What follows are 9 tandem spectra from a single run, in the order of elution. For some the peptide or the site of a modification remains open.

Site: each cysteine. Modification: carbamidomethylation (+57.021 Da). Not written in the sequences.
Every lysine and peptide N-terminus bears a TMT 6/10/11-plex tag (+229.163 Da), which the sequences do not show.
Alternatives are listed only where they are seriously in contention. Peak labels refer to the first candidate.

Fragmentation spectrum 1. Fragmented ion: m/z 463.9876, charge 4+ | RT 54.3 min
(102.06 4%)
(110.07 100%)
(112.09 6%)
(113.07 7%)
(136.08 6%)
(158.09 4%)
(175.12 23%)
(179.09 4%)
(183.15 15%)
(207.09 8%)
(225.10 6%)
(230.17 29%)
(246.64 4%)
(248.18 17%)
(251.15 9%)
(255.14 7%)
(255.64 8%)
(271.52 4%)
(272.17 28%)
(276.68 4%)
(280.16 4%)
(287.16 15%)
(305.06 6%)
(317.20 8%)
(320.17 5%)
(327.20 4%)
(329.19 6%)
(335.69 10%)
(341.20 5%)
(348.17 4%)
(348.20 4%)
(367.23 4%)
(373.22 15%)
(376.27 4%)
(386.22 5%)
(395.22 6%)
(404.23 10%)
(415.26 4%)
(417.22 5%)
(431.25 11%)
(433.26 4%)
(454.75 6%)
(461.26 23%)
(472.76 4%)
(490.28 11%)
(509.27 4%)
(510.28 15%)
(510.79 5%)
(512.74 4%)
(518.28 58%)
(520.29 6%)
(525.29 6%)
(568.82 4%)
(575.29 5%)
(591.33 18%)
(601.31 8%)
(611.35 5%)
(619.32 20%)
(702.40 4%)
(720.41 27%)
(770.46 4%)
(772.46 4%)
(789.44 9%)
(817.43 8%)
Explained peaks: [(110.07, "immonium H"), (112.09, "immonium R-NH3"), (158.09, "y1-NH3"), (175.12, "y1"), (230.17, "cleaved tag"), (246.64, "y4-H2O²⁺"), (251.15, "LH internal"), (255.14, "y2-NH3"), (255.64, "y4²⁺"), (272.17, "y2"), (305.06, "HS[Phospho] internal"), (317.20, "b1"), (348.20, "PLH internal"), (373.22, "y3"), (386.22, "b2-H2O"), (395.22, "y7-H3PO4²⁺"), (404.23, "b2"), (433.26, "a3"), (461.26, "b3"), (490.28, "a4"), (510.28, "y4"), (512.74, "y8²⁺"), (518.28, "b4"), (520.29, "y9-H3PO4²⁺"), (568.82, "y10-H3PO4²⁺"), (591.33, "a5"), (601.31, "b5-H2O"), (619.32, "b5"), (702.40, "y6-H2O"), (720.41, "y6"), (789.44, "y7-H3PO4")]
Leading candidate: SSGGTPLHS[Phospho]PLHTPR
Match confidence: very high
Other possibilities: nothing close
Bond coverage: 11 of 14 | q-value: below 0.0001 | From protein: Serine/threonine-protein kinase BRSK1 (Brsk1, Q5RJI5) | Protein positions: 511-525 | Taxon: Mus musculus

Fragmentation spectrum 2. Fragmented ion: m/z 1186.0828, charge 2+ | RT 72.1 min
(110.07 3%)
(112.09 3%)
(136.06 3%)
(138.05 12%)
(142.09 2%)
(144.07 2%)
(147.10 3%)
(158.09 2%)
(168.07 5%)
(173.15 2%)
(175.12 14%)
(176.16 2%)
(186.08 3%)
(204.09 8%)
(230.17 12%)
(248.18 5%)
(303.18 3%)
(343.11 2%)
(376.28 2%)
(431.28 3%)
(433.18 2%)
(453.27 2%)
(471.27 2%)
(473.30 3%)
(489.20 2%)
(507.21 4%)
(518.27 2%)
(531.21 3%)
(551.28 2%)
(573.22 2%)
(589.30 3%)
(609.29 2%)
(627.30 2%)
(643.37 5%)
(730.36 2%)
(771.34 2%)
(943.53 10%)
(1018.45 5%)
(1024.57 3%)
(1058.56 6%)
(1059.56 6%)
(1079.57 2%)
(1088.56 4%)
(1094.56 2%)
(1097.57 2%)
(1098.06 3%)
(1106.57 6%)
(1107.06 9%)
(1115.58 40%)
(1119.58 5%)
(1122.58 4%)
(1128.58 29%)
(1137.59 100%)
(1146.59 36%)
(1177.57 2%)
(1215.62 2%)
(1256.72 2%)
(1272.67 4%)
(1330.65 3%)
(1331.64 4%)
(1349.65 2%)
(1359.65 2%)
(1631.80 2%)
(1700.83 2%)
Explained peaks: [(112.09, "immonium R-NH3"), (158.09, "y1-NH3"), (175.12, "y1"), (230.17, "cleaved tag"), (473.30, "b2"), (518.27, "y5"), (589.30, "y6"), (643.37, "b4-H3PO4"), (943.53, "y9"), (1058.56, "y10"), (1059.56, "y10 isotope"), (1177.57, "parent-NH3²⁺"), (1215.62, "b9-H3PO4"), (1330.65, "b10-H3PO4"), (1331.64, "b10-H3PO4 isotope")]
Leading candidate: SRTS[Phospho]VQTEDDQLIAGQSAR
Match confidence: low
Other possibilities: SRT[Phospho]SVQTEDDQLIAGQSAR (very low); SRTSVQT[Phospho]EDDQLIAGQSAR (very low)
The site of the modification is ambiguous.

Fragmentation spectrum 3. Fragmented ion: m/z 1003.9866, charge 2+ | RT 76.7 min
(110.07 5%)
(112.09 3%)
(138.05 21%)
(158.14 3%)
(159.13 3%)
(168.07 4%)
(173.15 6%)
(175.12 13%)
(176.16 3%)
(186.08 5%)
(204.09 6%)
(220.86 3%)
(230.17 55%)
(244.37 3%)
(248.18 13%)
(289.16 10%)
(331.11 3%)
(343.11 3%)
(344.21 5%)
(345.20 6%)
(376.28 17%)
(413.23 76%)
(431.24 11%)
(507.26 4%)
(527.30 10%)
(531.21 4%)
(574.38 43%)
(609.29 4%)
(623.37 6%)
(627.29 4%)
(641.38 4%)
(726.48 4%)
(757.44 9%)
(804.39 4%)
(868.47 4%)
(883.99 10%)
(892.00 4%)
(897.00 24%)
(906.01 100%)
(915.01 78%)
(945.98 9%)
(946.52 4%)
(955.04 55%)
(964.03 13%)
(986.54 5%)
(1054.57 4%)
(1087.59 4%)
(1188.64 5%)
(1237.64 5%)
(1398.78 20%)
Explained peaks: [(230.17, "cleaved tag"), (344.21, "b2"), (376.28, "y1"), (413.23, "b3-H3PO4"), (574.38, "y3"), (623.37, "b5-H3PO4"), (757.44, "y6-H3PO4"), (804.39, "b6-H2O"), (986.54, "y8-H3PO4"), (1054.57, "b9-H3PO4"), (1087.59, "y9-H3PO4"), (1188.64, "y10-H3PO4"), (1398.78, "y12-H3PO4")]
Leading candidate: GGS[Phospho]PLTTTQGGS[Phospho]PTK
Match confidence: very high
Other possibilities: nothing close
Bond coverage: 3 of 14 | From protein: Catenin delta-2 (Ctnnd2, O35927) | Protein positions: 262-276 | Taxon: Mus musculus

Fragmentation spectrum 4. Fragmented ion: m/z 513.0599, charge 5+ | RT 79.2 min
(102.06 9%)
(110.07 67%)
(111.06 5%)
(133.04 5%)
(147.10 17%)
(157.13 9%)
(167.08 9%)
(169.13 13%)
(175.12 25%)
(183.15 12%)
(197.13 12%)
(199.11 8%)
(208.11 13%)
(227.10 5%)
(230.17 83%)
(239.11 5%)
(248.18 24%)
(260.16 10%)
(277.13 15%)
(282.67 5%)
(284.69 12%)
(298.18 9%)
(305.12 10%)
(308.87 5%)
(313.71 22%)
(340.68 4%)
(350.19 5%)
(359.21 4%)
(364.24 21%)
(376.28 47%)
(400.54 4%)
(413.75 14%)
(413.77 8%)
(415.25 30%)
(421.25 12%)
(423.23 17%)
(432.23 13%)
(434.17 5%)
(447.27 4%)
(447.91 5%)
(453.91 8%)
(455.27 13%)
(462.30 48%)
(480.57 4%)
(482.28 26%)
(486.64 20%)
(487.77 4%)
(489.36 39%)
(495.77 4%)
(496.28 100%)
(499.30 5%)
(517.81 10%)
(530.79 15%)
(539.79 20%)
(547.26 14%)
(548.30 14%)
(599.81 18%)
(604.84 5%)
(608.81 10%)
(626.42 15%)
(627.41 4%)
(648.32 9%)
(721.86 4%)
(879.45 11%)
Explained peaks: [(102.06, "immonium E"), (110.07, "immonium H"), (169.13, "PV-CO internal"), (197.13, "PV internal"), (199.11, "PE-CO internal"), (227.10, "PE internal"), (230.17, "cleaved tag"), (239.11, "TH internal"), (298.18, "PVT internal"), (313.71, "y3²⁺"), (364.24, "y4²⁺"), (376.28, "y1"), (413.77, "y5²⁺"), (423.23, "PEPV internal"), (432.23, "b2"), (462.30, "y6²⁺"), (489.36, "y2"), (496.28, "b5²⁺"), (517.81, "y7-H2O²⁺"), (530.79, "b6-H2O²⁺"), (539.79, "b6²⁺"), (547.26, "b3"), (626.42, "y3")]
Leading candidate: SDDSKSS[Phospho]S[Phospho]PEPVTHLK
Match confidence: low
Other possibilities: SDDSKS[Phospho]SS[Phospho]PEPVTHLK (low); SDDSKS[Phospho]S[Phospho]SPEPVTHLK (very low)
The site of the modification is ambiguous.
From protein: Rho GTPase-activating protein 1 (Arhgap1, Q5FWK3) | Protein positions: 44-59 | Taxon: Mus musculus

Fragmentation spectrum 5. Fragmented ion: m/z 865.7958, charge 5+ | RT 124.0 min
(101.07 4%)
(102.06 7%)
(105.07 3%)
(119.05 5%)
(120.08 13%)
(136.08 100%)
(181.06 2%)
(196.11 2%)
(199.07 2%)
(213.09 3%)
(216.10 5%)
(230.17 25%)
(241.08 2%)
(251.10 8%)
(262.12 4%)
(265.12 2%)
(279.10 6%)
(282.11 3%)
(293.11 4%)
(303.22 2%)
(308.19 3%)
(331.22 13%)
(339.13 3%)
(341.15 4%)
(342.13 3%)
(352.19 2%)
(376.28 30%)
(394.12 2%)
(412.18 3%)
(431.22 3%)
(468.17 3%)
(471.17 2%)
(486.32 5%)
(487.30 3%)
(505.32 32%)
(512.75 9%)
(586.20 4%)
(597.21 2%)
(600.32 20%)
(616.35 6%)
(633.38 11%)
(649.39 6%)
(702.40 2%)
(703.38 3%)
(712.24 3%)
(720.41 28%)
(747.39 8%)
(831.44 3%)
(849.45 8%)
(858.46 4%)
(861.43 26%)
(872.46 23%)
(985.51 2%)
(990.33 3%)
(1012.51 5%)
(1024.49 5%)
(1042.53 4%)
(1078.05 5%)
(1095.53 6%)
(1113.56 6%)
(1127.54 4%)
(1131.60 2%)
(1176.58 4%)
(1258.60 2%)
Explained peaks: [(101.07, "immonium Q"), (102.06, "immonium E"), (120.08, "immonium F"), (136.08, "immonium Y"), (213.09, "PD internal"), (216.10, "SQ internal"), (230.17, "cleaved tag"), (251.10, "DY-CO internal"), (262.12, "FN internal"), (265.12, "YE-CO internal"), (279.10, "DY internal"), (293.11, "YE internal"), (303.22, "a1"), (308.19, "y3-H2O²⁺"), (331.22, "b1"), (341.15, "PEN internal"), (342.13, "PDE internal"), (352.19, "y4-NH3²⁺"), (376.28, "y1"), (394.12, "DYD internal"), (412.18, "PENA internal"), (471.17, "PDEE internal"), (486.32, "QK internal"), (487.30, "y2-H2O"), (505.32, "y2"), (586.20, "PDEED internal"), (600.32, "b4"), (616.35, "y3-NH3"), (633.38, "y3"), (649.39, "YQK internal"), (702.40, "y4-H2O"), (703.38, "y4-NH3"), (720.41, "y4"), (747.39, "b5"), (831.44, "y5-H2O"), (849.45, "y5"), (861.43, "b6"), (872.46, "b11²⁺"), (985.51, "b13²⁺"), (1012.51, "y6"), (1024.49, "b7"), (1042.53, "b14²⁺"), (1078.05, "b15²⁺"), (1095.53, "b8"), (1113.56, "b16²⁺"), (1127.54, "y7"), (1176.58, "b18-H3PO4²⁺"), (1258.60, "b9")]
Leading candidate: TPGDFNYAYQKPENAAGS[Phospho]PDEEDYDYESQEK
Match confidence: high
Other possibilities: nothing close
Bond coverage: 19 of 30 | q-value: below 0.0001 | From protein: Microtubule-associated protein 1B (Map1b, P14873) | Protein positions: 1860-1890 | Taxon: Mus musculus

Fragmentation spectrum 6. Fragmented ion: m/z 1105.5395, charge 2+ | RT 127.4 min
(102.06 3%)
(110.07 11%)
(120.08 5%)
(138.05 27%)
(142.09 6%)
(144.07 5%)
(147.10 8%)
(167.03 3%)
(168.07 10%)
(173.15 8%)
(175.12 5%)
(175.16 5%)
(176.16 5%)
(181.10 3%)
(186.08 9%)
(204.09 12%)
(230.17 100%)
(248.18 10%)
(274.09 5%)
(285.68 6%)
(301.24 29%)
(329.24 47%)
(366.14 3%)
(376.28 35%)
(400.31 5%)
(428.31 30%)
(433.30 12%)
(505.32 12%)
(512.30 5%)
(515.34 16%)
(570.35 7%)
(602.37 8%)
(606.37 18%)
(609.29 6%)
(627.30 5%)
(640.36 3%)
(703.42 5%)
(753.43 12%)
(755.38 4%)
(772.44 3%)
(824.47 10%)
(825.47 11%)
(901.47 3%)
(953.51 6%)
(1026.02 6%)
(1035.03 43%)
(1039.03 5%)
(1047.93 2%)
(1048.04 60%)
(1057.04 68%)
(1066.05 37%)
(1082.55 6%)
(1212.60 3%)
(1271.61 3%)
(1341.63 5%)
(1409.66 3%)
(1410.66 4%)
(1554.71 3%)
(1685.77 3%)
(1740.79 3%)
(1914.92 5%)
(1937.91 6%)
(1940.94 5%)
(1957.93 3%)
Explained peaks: [(102.06, "immonium E"), (120.08, "immonium F"), (230.17, "cleaved tag"), (301.24, "a1"), (329.24, "b1"), (376.28, "y1"), (400.31, "a2"), (428.31, "b2"), (505.32, "y2"), (515.34, "b3"), (602.37, "b4"), (606.37, "y3"), (703.42, "b5"), (753.43, "y4"), (772.44, "b6-H3PO4"), (824.47, "y5"), (901.47, "b7-H3PO4"), (953.51, "y6"), (1082.55, "y7"), (1409.66, "y10-H3PO4"), (1410.66, "y10-H3PO4 isotope")]
Leading candidate: VVSSTS[Phospho]EEEEAFTEK
Match confidence: high
Other possibilities: nothing close
Bond coverage: 12 of 14 | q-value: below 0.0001 | From protein: Oxidation resistance protein 1 (Oxr1, Q4KMM3) | Protein positions: 199-213 | Taxon: Mus musculus

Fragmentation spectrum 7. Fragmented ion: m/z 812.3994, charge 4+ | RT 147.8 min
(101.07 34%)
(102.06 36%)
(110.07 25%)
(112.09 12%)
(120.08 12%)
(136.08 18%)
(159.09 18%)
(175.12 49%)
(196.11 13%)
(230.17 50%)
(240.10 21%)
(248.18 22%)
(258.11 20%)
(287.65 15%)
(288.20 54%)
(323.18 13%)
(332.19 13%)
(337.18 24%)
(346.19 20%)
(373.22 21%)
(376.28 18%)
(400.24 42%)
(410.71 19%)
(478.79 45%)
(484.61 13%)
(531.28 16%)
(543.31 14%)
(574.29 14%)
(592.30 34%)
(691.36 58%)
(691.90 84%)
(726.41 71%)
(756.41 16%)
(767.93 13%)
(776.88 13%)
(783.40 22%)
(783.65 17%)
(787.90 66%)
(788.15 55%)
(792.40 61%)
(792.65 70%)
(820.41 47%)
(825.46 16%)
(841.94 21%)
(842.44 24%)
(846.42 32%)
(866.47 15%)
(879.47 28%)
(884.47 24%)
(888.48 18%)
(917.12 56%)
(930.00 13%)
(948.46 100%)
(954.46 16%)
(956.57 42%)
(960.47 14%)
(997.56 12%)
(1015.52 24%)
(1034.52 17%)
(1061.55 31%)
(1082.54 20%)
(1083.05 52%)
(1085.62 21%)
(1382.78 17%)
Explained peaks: [(101.07, "immonium Q"), (102.06, "immonium E"), (112.09, "immonium R-NH3"), (175.12, "y1"), (230.17, "cleaved tag"), (373.22, "y3"), (478.79, "y6²⁺"), (543.31, "y7²⁺"), (574.29, "b3-H2O"), (592.30, "b3"), (691.36, "b4"), (691.90, "y10²⁺"), (726.41, "y11-H3PO4²⁺"), (756.41, "b5-CH4SO"), (820.41, "b5"), (825.46, "y13-H3PO4²⁺"), (884.47, "b6-CH4SO"), (948.46, "b6"), (956.57, "y6"), (997.56, "b7-CH4SO"), (1061.55, "b7"), (1085.62, "y7"), (1382.78, "y10")]
Leading candidate: NM[Oxidation]TVEQLLTGS[Phospho]PTS[Phospho]PTVEPEKPTR
Match confidence: moderate
Other possibilities: NM[Oxidation]TVEQLLT[Phospho]GSPTS[Phospho]PTVEPEKPTR (very low)
The site of the modification is ambiguous.
From protein: (E3-independent) E2 ubiquitin-conjugating enzyme UBE2O (Ube2o, Q6ZPJ3) | Protein positions: 823-846 | Taxon: Mus musculus

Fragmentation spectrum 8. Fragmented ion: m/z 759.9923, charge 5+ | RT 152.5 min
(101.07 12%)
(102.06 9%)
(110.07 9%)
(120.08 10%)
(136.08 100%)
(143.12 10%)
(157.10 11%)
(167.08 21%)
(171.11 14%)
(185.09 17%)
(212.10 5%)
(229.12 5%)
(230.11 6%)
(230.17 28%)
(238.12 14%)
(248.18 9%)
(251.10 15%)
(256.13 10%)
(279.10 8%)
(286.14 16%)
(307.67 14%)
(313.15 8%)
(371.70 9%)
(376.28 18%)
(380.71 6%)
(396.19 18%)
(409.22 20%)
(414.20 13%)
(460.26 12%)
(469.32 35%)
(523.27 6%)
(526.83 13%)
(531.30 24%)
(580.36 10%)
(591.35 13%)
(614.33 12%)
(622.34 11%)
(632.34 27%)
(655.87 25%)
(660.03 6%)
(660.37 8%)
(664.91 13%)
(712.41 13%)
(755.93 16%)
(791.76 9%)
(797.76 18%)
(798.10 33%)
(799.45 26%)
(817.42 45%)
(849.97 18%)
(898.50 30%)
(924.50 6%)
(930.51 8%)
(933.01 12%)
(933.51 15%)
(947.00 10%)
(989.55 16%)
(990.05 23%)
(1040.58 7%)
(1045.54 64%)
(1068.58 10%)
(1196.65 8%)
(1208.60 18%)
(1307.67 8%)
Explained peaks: [(101.07, "immonium Q"), (102.06, "immonium E"), (120.08, "immonium F"), (136.08, "immonium Y"), (143.12, "GL-CO internal"), (157.10, "PS-CO internal"), (167.08, "PS-H2O internal"), (171.11, "GL internal"), (185.09, "PS internal"), (212.10, "TQ-H2O internal"), (229.12, "LD internal"), (230.11, "TQ internal"), (230.17, "cleaved tag"), (238.12, "PSA-H2O internal"), (251.10, "DY-CO internal"), (256.13, "PSA internal"), (279.10, "DY internal"), (286.14, "GLD internal"), (313.15, "PSAG internal"), (376.28, "y1"), (414.20, "QGLD internal"), (460.26, "b2"), (469.32, "y4²⁺"), (526.83, "y5²⁺"), (531.30, "b3"), (580.36, "y3"), (591.35, "y6²⁺"), (614.33, "b4-H2O"), (632.34, "b4"), (655.87, "y7²⁺"), (712.41, "y8²⁺"), (755.93, "y9²⁺"), (799.45, "y10²⁺"), (817.42, "b6"), (849.97, "y11²⁺"), (898.50, "y12²⁺"), (930.51, "b7"), (933.01, "y13-H3PO4²⁺"), (933.51, "y13-H3PO4²⁺ isotope"), (989.55, "y14-H3PO4²⁺"), (990.05, "y14-H3PO4²⁺ isotope"), (1045.54, "b8"), (1068.58, "y16-H3PO4²⁺"), (1208.60, "b9"), (1307.67, "b10")]
Leading candidate: TEATQGLDYVPSAGTIS[Phospho]PTSSLEEDKGFK
Match confidence: very high
Other possibilities: nothing close
Bond coverage: 19 of 28 | From protein: Microtubule-associated protein 1A (Map1a, Q9QYR6) | Protein positions: 879-907 | Taxon: Mus musculus

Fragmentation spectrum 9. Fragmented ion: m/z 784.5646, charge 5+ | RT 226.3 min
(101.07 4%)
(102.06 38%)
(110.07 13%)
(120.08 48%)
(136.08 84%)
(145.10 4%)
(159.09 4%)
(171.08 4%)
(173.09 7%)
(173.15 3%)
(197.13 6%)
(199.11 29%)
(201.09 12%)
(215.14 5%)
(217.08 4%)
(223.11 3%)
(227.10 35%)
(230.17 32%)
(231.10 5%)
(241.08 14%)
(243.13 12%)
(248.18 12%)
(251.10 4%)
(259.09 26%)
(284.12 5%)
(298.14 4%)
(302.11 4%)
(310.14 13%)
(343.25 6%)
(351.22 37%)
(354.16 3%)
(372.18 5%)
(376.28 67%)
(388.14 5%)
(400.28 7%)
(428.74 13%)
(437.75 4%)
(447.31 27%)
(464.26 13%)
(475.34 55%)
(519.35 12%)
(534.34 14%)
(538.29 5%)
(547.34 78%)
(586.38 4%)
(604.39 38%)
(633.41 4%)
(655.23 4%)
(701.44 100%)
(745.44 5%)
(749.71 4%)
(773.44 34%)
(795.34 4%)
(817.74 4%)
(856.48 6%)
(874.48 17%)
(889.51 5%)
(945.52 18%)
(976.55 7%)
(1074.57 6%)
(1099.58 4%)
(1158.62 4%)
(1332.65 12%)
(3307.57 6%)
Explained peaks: [(102.06, "immonium E"), (120.08, "immonium F"), (136.08, "immonium Y"), (145.10, "TA-CO internal"), (173.09, "TA internal"), (199.11, "TP internal"), (201.09, "AE internal"), (215.14, "EL-CO internal"), (217.08, "SE internal"), (223.11, "YS-CO internal"), (227.10, "PE internal"), (230.17, "cleaved tag"), (231.10, "ET internal"), (241.08, "EE-H2O internal"), (243.13, "EL internal"), (251.10, "YS internal"), (259.09, "EE internal"), (343.25, "b1"), (351.22, "y4²⁺"), (354.16, "EEL-H2O internal"), (372.18, "EEL internal"), (376.28, "y1"), (388.14, "EEE internal"), (400.28, "b2"), (475.34, "y2"), (519.35, "a3"), (547.34, "b3"), (586.38, "y3-H2O"), (604.39, "y3"), (701.44, "y4"), (745.44, "a5"), (773.44, "b5"), (856.48, "b6-H2O"), (874.48, "b6"), (889.51, "y6"), (945.52, "b7"), (976.55, "y7"), (1074.57, "b8"), (1332.65, "b10")]
Leading candidate: IGFPETAEEELEEIASENS[Phospho]DS[Phospho]IYSSTPEVK
Match confidence: very low
Other possibilities: IGFPETAEEELEEIAS[Phospho]ENSDS[Phospho]IYSSTPEVK (very low); IGFPETAEEELEEIAS[Phospho]ENS[Phospho]DSIYSSTPEVK (very low)
The site of the modification is ambiguous.

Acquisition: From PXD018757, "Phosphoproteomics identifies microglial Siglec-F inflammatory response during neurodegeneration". Source species: Mus musculus. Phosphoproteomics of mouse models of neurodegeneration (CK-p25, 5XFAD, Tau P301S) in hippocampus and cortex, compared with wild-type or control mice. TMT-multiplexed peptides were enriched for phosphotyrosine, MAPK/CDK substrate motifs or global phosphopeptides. The sample: method: TMT labelled, phosphopeptide enrichment, LC-MS/MS. enzyme=trypsin. The peptide ions were fragmented by HCD.